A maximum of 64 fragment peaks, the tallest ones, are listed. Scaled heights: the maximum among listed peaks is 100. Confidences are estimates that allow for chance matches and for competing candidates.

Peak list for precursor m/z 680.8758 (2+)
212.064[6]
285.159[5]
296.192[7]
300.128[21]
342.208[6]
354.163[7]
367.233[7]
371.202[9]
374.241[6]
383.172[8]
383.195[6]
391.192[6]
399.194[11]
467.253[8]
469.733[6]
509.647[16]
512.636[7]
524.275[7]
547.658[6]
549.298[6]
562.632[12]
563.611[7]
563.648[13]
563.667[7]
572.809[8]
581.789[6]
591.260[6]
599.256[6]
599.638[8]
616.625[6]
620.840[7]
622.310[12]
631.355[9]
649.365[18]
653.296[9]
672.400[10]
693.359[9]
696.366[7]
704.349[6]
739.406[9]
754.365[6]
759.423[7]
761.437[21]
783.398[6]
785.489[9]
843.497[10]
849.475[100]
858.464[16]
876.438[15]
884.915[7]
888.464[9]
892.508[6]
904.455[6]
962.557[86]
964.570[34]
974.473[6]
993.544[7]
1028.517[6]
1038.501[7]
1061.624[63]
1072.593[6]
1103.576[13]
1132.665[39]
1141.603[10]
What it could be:
1) NNAVISLPLTYR (confidence 90%)
PTMs: none; Formula: C61H101N17O18; Theoretical neutral mass: 1359.7510 Da; Precursor error: -10.3 ppm; Explained intensity: 44%; Bonds covered: 5 of 11; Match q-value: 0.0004; Neutral mass: 1359.737 Da
Peak assignments:
212.064[6] [b2-NH3]
285.159[5] [none]
296.192[7] [none]
300.128[21] [b3]
342.208[6] [none]
354.163[7] [none]
367.233[7] [none]
371.202[9] [a4]
374.241[6] [none]
383.172[8] [none]
383.195[6] [none]
391.192[6] [none]
399.194[11] [b4]
467.253[8] [none]
469.733[6] [none]
509.647[16] [none]
512.636[7] [none]
524.275[7] [none]
547.658[6] [none]
549.298[6] [none]
562.632[12] [none]
563.611[7] [none]
563.648[13] [none]
563.667[7] [none]
572.809[8] [none]
581.789[6] [none]
591.260[6] [none]
599.256[6] [none]
599.638[8] [none]
616.625[6] [none]
620.840[7] [none]
622.310[12] [none]
631.355[9] [y5-H2O]
649.365[18] [y5]
653.296[9] [none]
672.400[10] [none]
693.359[9] [none]
696.366[7] [none]
704.349[6] [none]
739.406[9] [none]
754.365[6] [none]
759.423[7] [none]
761.437[21] [none]
783.398[6] [none]
785.489[9] [none]
843.497[10] [none]
849.475[100] [y7]
858.464[16] [none]
876.438[15] [none]
884.915[7] [none]
888.464[9] [none]
892.508[6] [none]
904.455[6] [none]
962.557[86] [y8]
964.570[34] [none]
974.473[6] [none]
993.544[7] [none]
1028.517[6] [none]
1038.501[7] [none]
1061.624[63] [y9]
1072.593[6] [none]
1103.576[13] [none]
1132.665[39] [y10]
1141.603[10] [none]

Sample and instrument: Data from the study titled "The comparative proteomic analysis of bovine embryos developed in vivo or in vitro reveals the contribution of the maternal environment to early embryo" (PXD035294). Source species: Bos taurus. Protease for the digest: trypsin. Acquired on timsTOF.